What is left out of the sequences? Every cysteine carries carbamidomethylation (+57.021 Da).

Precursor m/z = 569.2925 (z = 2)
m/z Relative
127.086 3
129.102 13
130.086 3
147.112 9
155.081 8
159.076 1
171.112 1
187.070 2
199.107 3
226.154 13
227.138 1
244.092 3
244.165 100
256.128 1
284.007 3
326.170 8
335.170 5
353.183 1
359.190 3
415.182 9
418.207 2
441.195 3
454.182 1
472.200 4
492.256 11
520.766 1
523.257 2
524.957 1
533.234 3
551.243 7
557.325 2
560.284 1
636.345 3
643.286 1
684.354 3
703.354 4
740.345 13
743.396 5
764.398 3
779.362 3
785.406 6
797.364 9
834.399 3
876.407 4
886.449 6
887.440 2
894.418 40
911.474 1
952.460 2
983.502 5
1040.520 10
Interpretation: PGPTTDPLDPK, probability 0.99
Molecular formula: C50H80N12O18; Calculated monoisotopic mass: 1136.5714 Da; Share of listed intensity explained: 79%; Bond coverage: 8 of 10; Protein: Lck-interacting transmembrane adapter 1 (LIME1, Q9H400); Species: Homo sapiens; Observed mass: 1136.570 Da; Order not shown by the fragments: D6-L8
Peak labels: 127.086 a2; 129.102 y1-H2O; 130.086 y1-NH3; 147.112 y1; 155.081 b2; 171.112 internal-PT-CO; 199.107 internal-PT; 226.154 y2-H2O; 227.138 y2-NH3; 244.165 y2; 256.128 internal-GPT; 326.170 internal-DPL; 335.170 b4-H2O; 353.183 b4; 359.190 y3; 415.182 internal-PTTD; 441.195 internal-DPLD; 492.256 y9++; 520.766 y10++; 551.243 b6-H2O; 560.284 precursor-H2O++; 684.354 y6; 785.406 y7; 876.407 b9-H2O; 886.449 y8; 894.418 b9; 983.502 y9; 1040.520 y10

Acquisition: Taxonomy: Homo sapiens. Precursors were fragmented using HCD.